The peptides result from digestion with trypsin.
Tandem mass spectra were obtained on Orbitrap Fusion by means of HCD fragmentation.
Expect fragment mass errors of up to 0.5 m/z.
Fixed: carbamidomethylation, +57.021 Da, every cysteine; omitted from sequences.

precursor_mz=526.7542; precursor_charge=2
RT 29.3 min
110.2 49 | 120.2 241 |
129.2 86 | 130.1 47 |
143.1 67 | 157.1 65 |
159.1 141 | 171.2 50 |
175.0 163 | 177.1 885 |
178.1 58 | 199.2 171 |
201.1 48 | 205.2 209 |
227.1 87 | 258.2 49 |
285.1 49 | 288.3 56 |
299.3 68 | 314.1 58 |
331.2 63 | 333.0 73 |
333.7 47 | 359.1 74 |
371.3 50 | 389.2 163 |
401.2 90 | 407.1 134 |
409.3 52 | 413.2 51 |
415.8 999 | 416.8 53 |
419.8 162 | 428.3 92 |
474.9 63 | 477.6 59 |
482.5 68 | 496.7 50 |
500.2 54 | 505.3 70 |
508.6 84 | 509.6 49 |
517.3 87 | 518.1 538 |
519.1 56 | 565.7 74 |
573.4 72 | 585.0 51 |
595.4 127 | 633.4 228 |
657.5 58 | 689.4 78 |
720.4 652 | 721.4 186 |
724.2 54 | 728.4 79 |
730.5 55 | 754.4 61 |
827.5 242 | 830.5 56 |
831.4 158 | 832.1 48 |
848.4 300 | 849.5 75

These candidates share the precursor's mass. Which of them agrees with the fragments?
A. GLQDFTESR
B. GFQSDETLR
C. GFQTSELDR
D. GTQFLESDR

B, namely GFQSDETLR.

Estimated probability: 99%
Peaks accounted for: 175.0 y1, 288.3 y2, 389.2 y3, 633.4 y5, 720.4 y6, 848.4 y7, 205.2 b2, 333.0 b3, 157.1 y1-H2O, 500.2 y4-H2O, 830.5 y7-H2O, 831.4 y7-NH3, 415.8 y7-H2O++, 517.3 b5-H2O, 177.1 a2, 120.2 imm(F), 721.4 y6 isotope, 849.5 y7 isotope